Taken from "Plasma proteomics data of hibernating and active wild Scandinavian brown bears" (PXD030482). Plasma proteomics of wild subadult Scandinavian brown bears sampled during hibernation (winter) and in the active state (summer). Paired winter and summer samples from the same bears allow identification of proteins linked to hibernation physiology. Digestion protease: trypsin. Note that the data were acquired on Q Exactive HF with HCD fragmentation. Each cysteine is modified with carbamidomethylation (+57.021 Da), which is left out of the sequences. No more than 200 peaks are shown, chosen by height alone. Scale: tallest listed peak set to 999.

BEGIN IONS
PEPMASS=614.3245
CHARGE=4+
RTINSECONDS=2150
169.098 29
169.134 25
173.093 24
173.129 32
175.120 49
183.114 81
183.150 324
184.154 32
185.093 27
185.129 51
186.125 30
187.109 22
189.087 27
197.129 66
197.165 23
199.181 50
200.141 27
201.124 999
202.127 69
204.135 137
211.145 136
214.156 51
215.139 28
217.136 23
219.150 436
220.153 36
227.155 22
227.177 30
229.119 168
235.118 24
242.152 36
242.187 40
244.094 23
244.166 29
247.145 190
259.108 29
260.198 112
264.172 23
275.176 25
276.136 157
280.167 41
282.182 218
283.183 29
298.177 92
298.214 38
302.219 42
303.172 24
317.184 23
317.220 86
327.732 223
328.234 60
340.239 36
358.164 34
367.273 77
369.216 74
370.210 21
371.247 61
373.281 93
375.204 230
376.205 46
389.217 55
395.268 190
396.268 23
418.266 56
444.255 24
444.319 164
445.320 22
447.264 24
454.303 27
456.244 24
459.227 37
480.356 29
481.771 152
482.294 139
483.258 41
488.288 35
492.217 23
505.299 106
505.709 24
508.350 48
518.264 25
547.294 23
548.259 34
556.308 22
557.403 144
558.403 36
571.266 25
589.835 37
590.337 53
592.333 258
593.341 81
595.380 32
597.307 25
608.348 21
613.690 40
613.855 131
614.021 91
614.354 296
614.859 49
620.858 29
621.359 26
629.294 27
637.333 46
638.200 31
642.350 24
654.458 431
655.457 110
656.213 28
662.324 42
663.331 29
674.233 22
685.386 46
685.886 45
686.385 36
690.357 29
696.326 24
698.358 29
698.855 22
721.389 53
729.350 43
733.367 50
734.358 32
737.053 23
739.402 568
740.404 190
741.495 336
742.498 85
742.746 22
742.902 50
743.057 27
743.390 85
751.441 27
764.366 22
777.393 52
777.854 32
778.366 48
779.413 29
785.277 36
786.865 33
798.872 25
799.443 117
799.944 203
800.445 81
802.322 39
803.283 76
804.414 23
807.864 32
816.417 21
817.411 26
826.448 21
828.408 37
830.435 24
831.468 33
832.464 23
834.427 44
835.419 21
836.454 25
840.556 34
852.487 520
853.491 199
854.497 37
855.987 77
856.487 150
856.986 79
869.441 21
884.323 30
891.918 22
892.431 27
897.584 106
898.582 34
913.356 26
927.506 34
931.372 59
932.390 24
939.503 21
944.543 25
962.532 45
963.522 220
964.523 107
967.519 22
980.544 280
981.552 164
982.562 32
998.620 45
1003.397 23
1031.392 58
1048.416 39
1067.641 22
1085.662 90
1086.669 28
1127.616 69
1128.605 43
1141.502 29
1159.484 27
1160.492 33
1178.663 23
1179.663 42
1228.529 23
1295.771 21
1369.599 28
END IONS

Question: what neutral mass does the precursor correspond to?
Neutral mass = 4 × (m/z − 1.00728) = 2453.269 Da.

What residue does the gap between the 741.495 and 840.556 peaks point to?
A gap of 99.061 fits valine (V), residue mass 99.068.

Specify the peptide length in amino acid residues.
Residue count: 22.

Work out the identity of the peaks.
a2 = 201.124, a2 isotope = 202.127, b2 = 229.119, y2-H2O = 242.187, y2 = 260.198, internal-PIS-H2O = 280.167, internal-PLA = 282.182, internal-PLA isotope = 283.183, internal-PIS = 298.177, internal-LAL = 298.214, y6^2+ = 327.732, y6^2+ isotope = 328.234, b3 = 358.164, internal-SPLA = 369.216, y7^2+ = 371.247, y3 = 373.281, internal-PLAL = 395.268, internal-PLAL isotope = 396.268, y4 = 444.319, y4 isotope = 445.320, internal-PISTG = 456.244, internal-PLALI = 508.350, y5 = 557.403, y5 isotope = 558.403, y17^3+ = 608.348, y6 = 654.458, y6 isotope = 655.457, y7 = 741.495, y7 isotope = 742.498, b14^2+ = 807.864, y8 = 840.556, b7 = 884.323, b16-H2O^2+ = 891.918, y9 = 897.584, y9 isotope = 898.582, y10 = 998.620, a8 = 1003.397, b8 = 1031.392, y11-H2O = 1067.641, y11 = 1085.662, y11 isotope = 1086.669, b9 = 1159.484, b9 isotope = 1160.492

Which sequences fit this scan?
DLENCDHFKPISTGVSPLALIK
Estimated confidence: high, 99%
Likely interfering peptide: VFQLFSSTLGK, 2+, precursor 613.85. Ions: y2 = 204.135, b2 = 247.145, y3 = 317.220, b3 = 375.204, y4 = 418.266, b4 = 488.288, y5 = 505.299, y6 = 592.333, y7 = 739.402, y8 = 852.487, y9 = 980.544, y10 = 1127.616